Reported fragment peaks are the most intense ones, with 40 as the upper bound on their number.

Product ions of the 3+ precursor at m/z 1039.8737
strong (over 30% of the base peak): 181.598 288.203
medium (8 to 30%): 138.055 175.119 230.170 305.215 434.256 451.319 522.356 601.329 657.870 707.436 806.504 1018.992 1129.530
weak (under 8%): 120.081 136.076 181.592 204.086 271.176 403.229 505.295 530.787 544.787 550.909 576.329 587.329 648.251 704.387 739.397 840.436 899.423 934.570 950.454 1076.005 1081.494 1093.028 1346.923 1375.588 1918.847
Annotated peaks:
451.32 y1+
522.36 y2+
707.44 y4+
806.50 y5+
934.57 y6+
434.26 b1+
544.79 b7++
601.33 b8++
657.87 b9++
739.40 b10++
1018.99 b15++
120.08 imm. F
136.08 imm. Y
305.22 cleaved tag
Proposed sequence: [TMTpro]-T[Formyl]SRPENAIIYSNNEDFQVGQAK[TMTpro] (0.80); alternatively [TMTpro]-TS[Formyl]RPENAIIYSNNEDFQVGQAK[TMTpro] (0.05)
Same sequence; the site is what is uncertain.
Protein: Transketolase (Tkt, P40142)
Residues: 472-493
Organism: Mus musculus

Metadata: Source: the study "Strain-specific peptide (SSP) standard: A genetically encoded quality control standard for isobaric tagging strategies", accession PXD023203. The sample was obtained from Mus musculus. The sample: material: liver; mixed channels: liver from 8 mouse strains (129S1/SvImJ, A/J, C57BL/6J, CAST/EiJ, NOD/ShiLtJ, NZO/HlLtJ, PWK/PhJ, WSB/EiJ). Peptides were produced with trypsin as the protease. Acquisition: HCD on Orbitrap Eclipse.